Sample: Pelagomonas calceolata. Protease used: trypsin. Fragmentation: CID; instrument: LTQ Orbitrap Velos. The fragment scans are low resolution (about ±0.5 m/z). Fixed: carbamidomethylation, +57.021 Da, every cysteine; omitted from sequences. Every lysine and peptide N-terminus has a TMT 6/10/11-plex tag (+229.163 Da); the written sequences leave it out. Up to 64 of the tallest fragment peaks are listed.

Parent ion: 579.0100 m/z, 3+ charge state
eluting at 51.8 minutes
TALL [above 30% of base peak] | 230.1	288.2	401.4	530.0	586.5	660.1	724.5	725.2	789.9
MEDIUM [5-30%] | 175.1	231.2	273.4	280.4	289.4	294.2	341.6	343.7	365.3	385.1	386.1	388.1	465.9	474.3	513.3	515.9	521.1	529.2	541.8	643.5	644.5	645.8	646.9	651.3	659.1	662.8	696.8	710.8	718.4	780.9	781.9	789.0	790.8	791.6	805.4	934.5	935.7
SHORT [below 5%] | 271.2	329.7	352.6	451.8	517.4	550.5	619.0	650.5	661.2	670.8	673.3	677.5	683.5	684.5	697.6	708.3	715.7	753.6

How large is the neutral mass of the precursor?
Evaluating 3 × (m/z − 1.00728) gives 1734.008 Da.

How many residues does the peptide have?
A total of 10 residues.

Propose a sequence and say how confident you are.
KVDEQLFELR
Confidence in the match: 99%
Not ruled out: nothing close

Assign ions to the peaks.
175.1: y1, 271.2: y2-NH3, 288.2: y2, 401.4: b3^2, 465.9: b4^2, 530.0: b5^2, 586.5: b6^2, 660.1: b7^2, 677.5: y5, 724.5: b8^2, 780.9: b9^2, 805.4: y6, 934.5: y7

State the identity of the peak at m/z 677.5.
The ion at m/z 677.5 is y5, corresponding to the last 5 residues (LFELR), charge 1+.

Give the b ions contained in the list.
b3, b4, b5, b6, b7, b8 and b9.

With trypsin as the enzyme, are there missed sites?
1 in total, after K1.